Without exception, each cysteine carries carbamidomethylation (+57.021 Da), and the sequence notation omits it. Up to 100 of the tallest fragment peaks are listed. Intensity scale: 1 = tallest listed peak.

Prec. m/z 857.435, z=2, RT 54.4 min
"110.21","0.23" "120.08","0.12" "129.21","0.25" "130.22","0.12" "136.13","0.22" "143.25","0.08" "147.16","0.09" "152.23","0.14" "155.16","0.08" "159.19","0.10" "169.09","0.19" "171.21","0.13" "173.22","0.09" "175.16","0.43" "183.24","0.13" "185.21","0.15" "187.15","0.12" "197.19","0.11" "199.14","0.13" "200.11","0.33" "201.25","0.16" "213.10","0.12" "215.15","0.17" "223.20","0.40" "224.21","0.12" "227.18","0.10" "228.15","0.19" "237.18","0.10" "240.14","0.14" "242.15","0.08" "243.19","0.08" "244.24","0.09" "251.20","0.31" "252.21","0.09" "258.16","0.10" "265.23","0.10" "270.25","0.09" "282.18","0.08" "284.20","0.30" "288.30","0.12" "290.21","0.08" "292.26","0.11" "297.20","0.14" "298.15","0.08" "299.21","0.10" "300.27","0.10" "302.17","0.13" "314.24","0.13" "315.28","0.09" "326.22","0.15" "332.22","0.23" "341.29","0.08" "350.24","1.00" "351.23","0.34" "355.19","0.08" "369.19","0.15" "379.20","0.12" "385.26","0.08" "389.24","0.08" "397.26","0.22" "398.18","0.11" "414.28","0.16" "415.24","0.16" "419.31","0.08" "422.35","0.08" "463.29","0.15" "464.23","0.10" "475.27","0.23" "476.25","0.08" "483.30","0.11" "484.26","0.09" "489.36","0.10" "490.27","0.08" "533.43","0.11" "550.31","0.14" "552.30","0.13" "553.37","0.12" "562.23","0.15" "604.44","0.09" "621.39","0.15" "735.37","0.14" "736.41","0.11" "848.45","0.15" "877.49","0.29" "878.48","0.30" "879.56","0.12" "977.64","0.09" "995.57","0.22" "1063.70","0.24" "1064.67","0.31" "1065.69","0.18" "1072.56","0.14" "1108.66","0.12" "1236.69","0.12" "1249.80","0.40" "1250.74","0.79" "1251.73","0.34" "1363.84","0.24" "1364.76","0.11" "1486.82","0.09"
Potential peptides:
- NISYQLFINAPYDR (prob. 99%)
Modifications: none
Chemical formula: C79H116N20O23
Taxon: Escherichia coli
Observed mass: 1712.855 Da
Order not fixed by the main ion series: N1-I2, S3-Y4, F7-I8, P11-Y12
Annotated peaks:
imm. F: 120.08
imm. Y: 136.13
y1: 175.16
a2: 200.11
b2: 228.15
y2: 290.21
b3-H2O: 297.20
y4: 550.31
y5: 621.39
y6: 735.37
y8: 995.57
y9: 1108.66
y10: 1236.69
y12: 1486.82

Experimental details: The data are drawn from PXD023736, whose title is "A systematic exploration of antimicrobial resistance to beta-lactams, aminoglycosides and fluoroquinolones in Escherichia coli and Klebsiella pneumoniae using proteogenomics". Sample origin: Escherichia coli. Recorded for this sample: material: cell pellet; medium: Mueller-Hinton II broth; time: overnight culture. For digestion, trypsin was used. Measured on Orbitrap Fusion Lumos (HCD). Fragments were measured at unit resolution, so match them within 0.5 m/z.